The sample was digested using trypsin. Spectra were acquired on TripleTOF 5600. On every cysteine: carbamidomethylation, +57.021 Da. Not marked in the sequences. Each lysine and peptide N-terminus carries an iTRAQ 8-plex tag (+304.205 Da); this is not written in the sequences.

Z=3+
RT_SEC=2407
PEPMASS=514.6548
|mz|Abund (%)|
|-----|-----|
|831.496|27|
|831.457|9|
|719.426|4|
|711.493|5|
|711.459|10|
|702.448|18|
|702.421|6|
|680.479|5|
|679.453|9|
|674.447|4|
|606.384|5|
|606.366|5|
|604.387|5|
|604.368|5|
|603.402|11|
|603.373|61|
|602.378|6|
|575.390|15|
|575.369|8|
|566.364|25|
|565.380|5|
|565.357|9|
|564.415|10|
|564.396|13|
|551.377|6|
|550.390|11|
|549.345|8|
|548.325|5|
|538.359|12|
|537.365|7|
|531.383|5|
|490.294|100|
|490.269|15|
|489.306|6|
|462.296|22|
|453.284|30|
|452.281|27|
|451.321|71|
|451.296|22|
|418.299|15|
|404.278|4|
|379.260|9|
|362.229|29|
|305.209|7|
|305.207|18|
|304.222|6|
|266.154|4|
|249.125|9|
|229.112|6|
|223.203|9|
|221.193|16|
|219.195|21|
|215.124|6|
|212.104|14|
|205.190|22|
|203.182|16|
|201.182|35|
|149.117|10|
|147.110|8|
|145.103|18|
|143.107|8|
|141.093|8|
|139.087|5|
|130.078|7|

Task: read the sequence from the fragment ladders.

At charge 3+, a precursor m/z of 514.6548 gives a neutral mass of 1540.943 Da.

Reading from the C-terminal end, the y series starts at water plus a proton (19.018):
y1 451.321: +432.303 = K(+304.21)
y2 564.396: +113.075 = L/I
y3 711.459: +147.063 = F
From the last y ion up to MH+: 830.49 = a gap, left open

The b series goes from the N-terminus, and its starting value is a proton (1.007):
b1 362.229: +361.222 = G with the terminal +304.21
b2 490.294: +128.065 = Q
b3 603.373: +113.079 = L/I
b4 702.448: +99.075 = V
b5 831.496: +129.048 = E
From the final b ion to the whole peptide (MH+ minus water): 692.44 = a gap, left open

We match the spectrum to GQLVEFLK, calculated mass 1540.944 Da. The ladders do not distinguish L from I.

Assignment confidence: 99%
Annotation:
y1 +K: 451.32
y2 +L: 564.40
y3 +F: 711.46
b1 +G: 362.23
b2 +Q: 490.29
b3 +L: 603.37
b4 +V: 702.45
b5 +E: 831.50
a2: 462.30
a3: 575.39
a4: 674.45